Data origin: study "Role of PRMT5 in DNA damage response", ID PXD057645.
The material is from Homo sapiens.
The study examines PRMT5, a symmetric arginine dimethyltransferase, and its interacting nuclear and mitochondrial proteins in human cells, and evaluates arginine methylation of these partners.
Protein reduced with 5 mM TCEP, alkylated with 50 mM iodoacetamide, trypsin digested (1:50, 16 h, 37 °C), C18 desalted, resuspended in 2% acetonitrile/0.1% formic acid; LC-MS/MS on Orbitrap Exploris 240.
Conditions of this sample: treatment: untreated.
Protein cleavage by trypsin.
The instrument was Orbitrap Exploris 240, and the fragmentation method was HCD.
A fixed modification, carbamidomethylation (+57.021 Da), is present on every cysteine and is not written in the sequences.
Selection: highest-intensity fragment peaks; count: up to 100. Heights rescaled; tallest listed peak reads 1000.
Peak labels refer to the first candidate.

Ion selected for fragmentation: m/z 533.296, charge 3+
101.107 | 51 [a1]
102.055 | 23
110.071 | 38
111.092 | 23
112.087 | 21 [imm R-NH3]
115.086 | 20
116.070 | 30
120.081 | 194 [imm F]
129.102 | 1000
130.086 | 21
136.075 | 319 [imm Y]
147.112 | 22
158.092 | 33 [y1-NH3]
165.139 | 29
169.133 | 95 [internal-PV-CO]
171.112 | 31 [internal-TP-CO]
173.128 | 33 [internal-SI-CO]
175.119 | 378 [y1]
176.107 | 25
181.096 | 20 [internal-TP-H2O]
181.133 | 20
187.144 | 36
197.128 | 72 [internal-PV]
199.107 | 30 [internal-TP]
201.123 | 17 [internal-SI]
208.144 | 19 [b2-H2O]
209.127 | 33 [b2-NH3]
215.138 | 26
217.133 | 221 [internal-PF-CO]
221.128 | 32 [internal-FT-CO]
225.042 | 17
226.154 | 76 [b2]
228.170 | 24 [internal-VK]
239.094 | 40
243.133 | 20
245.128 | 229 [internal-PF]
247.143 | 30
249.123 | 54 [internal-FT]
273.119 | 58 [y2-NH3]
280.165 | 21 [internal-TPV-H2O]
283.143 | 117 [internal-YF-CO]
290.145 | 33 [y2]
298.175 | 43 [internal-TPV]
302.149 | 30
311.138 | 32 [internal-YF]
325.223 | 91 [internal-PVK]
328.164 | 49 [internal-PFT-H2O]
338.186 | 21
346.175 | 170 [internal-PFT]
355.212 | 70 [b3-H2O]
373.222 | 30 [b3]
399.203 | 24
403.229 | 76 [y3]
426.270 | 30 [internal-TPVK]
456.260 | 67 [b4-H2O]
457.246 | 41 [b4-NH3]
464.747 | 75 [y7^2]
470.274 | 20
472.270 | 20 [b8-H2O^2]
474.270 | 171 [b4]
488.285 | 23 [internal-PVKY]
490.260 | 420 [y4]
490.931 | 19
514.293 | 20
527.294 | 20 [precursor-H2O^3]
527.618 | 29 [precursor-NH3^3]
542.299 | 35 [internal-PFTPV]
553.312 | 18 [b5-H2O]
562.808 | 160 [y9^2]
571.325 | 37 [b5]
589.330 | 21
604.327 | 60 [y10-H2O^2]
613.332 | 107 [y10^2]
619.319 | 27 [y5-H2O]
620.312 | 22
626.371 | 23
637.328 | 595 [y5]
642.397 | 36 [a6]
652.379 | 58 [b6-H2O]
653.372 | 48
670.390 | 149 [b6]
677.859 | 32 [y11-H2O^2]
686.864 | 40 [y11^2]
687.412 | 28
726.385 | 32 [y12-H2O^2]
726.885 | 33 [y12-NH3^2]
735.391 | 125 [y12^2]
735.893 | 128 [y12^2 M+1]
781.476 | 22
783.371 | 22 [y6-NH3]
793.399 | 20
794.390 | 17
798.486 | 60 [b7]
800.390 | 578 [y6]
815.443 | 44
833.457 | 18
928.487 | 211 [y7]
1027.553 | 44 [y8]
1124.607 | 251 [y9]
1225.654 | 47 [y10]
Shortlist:
  KPFTPVKYFSIDR [0.99]
Share of listed intensity explained: 78%
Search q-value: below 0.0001
Species: Homo sapiens
Order not fixed by the main ion series: none